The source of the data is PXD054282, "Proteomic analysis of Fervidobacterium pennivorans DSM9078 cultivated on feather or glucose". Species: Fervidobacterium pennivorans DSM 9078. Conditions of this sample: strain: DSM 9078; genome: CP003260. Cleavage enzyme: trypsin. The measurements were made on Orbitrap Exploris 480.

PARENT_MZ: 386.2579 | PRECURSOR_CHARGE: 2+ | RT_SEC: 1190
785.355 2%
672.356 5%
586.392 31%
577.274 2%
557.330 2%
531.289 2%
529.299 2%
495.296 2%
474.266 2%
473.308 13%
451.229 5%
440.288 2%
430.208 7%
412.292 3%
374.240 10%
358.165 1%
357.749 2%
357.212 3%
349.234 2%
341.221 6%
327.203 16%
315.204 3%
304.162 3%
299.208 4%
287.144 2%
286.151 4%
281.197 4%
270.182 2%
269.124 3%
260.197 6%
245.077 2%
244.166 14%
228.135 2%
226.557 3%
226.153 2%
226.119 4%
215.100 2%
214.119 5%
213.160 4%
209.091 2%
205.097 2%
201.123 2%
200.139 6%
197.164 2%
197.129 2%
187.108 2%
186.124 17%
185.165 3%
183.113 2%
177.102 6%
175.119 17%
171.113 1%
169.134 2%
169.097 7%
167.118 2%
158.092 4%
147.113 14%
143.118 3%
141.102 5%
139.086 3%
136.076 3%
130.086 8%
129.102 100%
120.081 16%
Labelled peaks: y1-H2O = 129.102; y1-NH3 = 130.086; y1 = 147.113; b2-NH3 = 169.097; b2 = 186.124; y2 = 260.197; b3-H2O = 281.197; b3 = 299.208; internal LVN = 327.203; y6-NH3^2 = 349.234; y3-NH3 = 357.212; y6^2 = 357.749; y3 = 374.240; internal LVNI = 440.288; y4 = 473.308; b5-NH3 = 495.296; y5 = 586.392
Proposed sequence: GKLVNIK
Reliability: 0.99
Elemental formula: C35H66N10O9
Calculated monoisotopic mass: 770.5014 Da
Mass error: -0.2 ppm
Intensity explained: 58%
Bonds covered: 6 of 6
Source protein: Type II secretory pathway, component PulD (Ferpe_1676, H9UDZ1)
Order not fixed by the main ion series: none